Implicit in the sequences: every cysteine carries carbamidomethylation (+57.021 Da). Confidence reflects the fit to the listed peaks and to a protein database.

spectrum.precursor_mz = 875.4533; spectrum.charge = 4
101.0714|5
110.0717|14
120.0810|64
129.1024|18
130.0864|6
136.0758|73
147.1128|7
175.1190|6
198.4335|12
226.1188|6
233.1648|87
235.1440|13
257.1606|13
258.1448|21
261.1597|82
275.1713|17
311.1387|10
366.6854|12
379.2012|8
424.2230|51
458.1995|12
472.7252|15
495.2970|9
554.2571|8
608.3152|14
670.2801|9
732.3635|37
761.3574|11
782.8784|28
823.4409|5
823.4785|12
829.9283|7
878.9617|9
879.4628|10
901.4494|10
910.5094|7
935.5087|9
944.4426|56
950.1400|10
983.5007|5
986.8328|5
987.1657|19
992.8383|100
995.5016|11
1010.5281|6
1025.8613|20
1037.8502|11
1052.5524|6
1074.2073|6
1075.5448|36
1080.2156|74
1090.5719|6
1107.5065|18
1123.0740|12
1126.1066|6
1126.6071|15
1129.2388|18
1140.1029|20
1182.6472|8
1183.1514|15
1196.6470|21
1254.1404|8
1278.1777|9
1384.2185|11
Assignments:
- y(1)+, 147.1128
- y(2)+, 275.1713
- y(6)+, 732.3635
- y(6)++, 366.6854
- y(8)+, 944.4426
- y(8)++, 472.7252
- y(9)+, 1107.5065
- y(9)++, 554.2571
- y(17)++, 995.5016
- y(25)+++, 992.8383
- y(26)+++, 1025.8613
- y(27)+++, 1080.2156
- y(28)+++, 1129.2388
- b(2)+, 261.1597
- b(3)+, 424.2230
- b(18)++, 1090.5719
- b(19)++, 1140.1029
- b(20)++, 1196.6470
- b(21)++, 1278.1777
- b(23)++, 1384.2185
- b(27)+++, 1075.5448
- y(1)-H2O+, 129.1024
- y(1)-NH3+, 130.0864
- y(2)-H2O+, 257.1606
- y(2)-NH3+, 258.1448
- a(2)+, 233.1648
- internal-PQ, 226.1188
- internal-FY, 311.1387
- internal-DGRE, 458.1995
- internal-PDGRED, 670.2801
- imm. Q, 101.0714
- imm. F, 120.0810
- imm. Y, 136.0758
Match: LFYVPQRPYMTLGTLRDQVIYPDGREDQK (prob. 0.90)
Theoretical neutral mass: 3497.7766 Da
Precursor error: +2.2 ppm
Source protein: ATP-binding cassette sub-family D member 3 (ABCD3, P28288)
Position in protein: 505-533
Species: Homo sapiens
Observed mass: 3497.784 Da
Residues the ladder does not order: P5-L12, G13-Q18, P22-D23, G24-D27

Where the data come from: Taxonomy: Homo sapiens. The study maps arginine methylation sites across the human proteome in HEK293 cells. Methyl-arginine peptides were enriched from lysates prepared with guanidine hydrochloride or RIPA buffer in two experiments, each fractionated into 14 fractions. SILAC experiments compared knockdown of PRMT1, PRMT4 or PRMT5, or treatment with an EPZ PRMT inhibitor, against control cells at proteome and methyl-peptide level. Protease used: trypsin. The data were collected using HCD fragmentation.